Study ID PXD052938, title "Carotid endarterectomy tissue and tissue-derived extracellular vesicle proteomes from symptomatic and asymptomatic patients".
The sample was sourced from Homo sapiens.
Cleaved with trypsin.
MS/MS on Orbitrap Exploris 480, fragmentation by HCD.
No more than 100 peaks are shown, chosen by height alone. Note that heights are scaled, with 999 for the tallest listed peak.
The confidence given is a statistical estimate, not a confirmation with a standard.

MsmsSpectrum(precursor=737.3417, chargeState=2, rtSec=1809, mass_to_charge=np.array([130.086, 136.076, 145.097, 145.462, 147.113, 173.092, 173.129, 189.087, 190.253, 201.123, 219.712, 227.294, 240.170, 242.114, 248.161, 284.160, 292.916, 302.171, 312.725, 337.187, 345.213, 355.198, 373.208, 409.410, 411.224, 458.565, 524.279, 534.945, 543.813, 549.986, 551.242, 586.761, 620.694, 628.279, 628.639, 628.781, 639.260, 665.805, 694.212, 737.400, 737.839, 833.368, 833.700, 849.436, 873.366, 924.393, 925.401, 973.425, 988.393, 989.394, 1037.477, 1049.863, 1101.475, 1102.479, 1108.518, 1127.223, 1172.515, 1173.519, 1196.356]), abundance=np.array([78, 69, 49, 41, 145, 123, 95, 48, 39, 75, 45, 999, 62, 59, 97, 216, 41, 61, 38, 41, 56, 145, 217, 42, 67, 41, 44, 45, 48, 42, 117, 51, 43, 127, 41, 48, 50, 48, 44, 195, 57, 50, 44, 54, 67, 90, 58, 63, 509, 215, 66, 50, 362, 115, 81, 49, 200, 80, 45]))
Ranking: {"ISTAIDDM(ox)EAYTK": "99%"}
Modifications: oxidation on M8
Elemental formula: C62H100N14O25S
Calculated mass: 1472.6705 Da
Error: -1.1 ppm
Bond coverage: 8 of 12
Organism: Homo sapiens
Neutral mass: 1472.669 Da
Explained peaks: 130.086 y1-NH3, 136.076 imm(Y), 145.097 internal TA-CO, 147.113 y1, 173.092 internal TA, 173.129 a2, 189.087 internal ST, 201.123 b2, 248.161 y2, 284.160 b3-H2O, 302.171 b3, 345.213 a4, 355.198 b4-H2O, 373.208 b4, 411.224 y3, 551.242 y9++, 586.761 y10++, 628.279 y11-H2O++, 628.781 y11-H2O++ iso1, 873.366 y7, 924.393 y8-CH4SO, 925.401 y8-CH4SO iso1, 988.393 y8, 989.394 y8 iso1, 1037.477 y9-CH4SO, 1101.475 y9, 1102.479 y9 iso1, 1108.518 y10-CH4SO, 1172.515 y10, 1173.519 y10 iso1